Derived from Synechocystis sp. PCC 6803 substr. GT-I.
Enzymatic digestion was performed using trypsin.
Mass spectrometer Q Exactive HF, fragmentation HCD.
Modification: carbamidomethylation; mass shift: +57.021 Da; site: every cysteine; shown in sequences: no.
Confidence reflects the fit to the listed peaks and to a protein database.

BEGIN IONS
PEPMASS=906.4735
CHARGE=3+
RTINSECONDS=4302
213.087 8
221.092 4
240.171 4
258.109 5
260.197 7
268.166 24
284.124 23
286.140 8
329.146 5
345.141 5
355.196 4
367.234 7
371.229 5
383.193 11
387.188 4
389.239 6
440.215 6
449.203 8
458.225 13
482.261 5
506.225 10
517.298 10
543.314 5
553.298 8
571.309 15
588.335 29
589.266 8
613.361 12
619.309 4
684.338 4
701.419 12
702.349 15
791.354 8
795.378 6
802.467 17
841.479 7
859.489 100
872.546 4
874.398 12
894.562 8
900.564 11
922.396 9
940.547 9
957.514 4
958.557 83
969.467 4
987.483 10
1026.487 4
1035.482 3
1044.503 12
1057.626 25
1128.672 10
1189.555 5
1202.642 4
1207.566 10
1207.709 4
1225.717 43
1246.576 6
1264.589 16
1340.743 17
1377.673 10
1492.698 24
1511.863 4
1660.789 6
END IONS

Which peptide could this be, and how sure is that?
LSGEALMGDLGYGIDPAVVGTIAQEIK, confident, 99%

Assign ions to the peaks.
  213.087 int DP
  221.092 int GY
  258.109 int QE
  260.197 y2
  268.166 int PAV
  284.124 int DPA
  286.140 int GDL
  329.146 int AQE
  345.141 int SGEA
  367.234 int PAVV
  371.229 y3-H2O
  383.193 int GIDP
  387.188 b4
  389.239 y3
  440.215 b5-H2O
  449.203 int DLGY
  458.225 b5
  517.298 y4
  543.314 a6
  553.298 b6-H2O
  571.309 b6
  588.335 y5
  613.361 y12++
  684.338 b7-H2O
  701.419 y6
  702.349 b7
  802.467 y7
  841.479 y8-H2O
  859.489 y8
  874.398 b9
  940.547 y9-H2O
  958.557 y9
  969.467 b10-H2O
  987.483 b10
  1026.487 b11-H2O
  1044.503 b11
  1057.626 y10
  1128.672 y11
  1189.555 b12-H2O
  1207.566 b12
  1207.709 y12-H2O
  1225.717 y12
  1246.576 b13-H2O
  1264.589 b13
  1340.743 y13
  1377.673 b14
  1492.698 b15
  1660.789 b17

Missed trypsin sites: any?
Zero missed sites.

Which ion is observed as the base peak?
Assignment for m/z 859.489: y8, i.e. the last 8 residues (GTIAQEIK), charge 1+.